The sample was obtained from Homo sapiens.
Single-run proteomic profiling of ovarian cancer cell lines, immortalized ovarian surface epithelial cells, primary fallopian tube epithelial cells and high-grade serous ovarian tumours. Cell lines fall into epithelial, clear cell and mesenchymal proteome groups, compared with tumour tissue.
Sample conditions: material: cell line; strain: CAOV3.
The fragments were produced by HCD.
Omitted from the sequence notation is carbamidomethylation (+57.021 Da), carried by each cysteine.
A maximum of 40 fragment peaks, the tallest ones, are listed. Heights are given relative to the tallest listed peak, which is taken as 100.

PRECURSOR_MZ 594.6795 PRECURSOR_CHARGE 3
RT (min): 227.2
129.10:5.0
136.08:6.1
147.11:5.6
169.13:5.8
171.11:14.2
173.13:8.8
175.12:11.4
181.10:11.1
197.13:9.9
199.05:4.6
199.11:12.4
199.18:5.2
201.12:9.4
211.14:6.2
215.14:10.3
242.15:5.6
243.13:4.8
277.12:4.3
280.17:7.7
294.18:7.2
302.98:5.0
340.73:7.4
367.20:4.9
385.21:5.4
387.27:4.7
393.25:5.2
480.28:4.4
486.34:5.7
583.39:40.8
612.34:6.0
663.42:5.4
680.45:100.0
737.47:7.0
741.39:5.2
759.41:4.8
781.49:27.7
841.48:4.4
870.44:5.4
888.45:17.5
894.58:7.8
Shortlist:
1. PTVSLGGFEITPPVVLR (99%)
Chemical formula: C83H136N20O23; Taxon: Homo sapiens; Residues whose order the peaks leave open: P1-T2, V3-S4, L5-G7, V15-L16
Ions assigned: 680.45 = y6, 583.39 = y5, 781.49 = y7, 888.45 = b9, 171.11 = a2, 199.11 = b2, 175.12 = y1, 181.10 = b2-H2O, 215.14 = IT internal, 197.13 = PV internal, 201.12 = TV internal, 173.13 = TV-CO internal, 894.58 = y8, 280.17 = b3-H2O, 340.73 = y6++, 294.18 = PPV internal, 612.34 = b7, 169.13 = PV-CO internal, 486.34 = y4, 870.44 = b9-H2O, 385.21 = b4, 663.42 = y6-NH3, 741.39 = b8-H2O, 393.25 = PPVV internal, 367.20 = b4-H2O, 759.41 = b8, 243.13 = EI internal, 387.27 = y3, 480.28 = b5-H2O, 277.12 = FE internal